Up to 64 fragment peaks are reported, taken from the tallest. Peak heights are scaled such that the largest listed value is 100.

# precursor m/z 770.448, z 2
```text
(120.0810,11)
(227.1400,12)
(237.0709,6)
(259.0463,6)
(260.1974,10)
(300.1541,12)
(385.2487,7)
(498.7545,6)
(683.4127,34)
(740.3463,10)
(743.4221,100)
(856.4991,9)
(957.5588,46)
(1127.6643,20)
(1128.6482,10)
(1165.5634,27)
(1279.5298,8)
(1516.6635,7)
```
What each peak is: {"743.4221": "y7", "856.4991": "y8", "957.5588": "y9", "1127.6643": "y11", "300.1541": "b3", "385.2487": "internal LGIT", "120.0810": "F immonium"}
Putative peptide: ALDLGITLPPLGGFR (confidence 90%)
Matched intensity: 60%
Cleavages seen: 5 of 14
Protein: Peroxiredoxin-5 (LOC113497711, A0A7E5VYL1)
Residues: 140-154
Observed mass: 1538.881 Da

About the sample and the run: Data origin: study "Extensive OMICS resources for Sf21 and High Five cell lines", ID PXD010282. The study covers Spodoptera frugiperda and Trichoplusia ni. Sample details: strain: High Five; material: cells; extract: tryptic peptides, high pH reversed-phase prefractionated; method: MaxQuant Andromeda peak list, HCD FTMS. The proteins were cleaved with trypsin. Where isotope peaks gave a fragment's charge, it was converted to its singly charged m/z.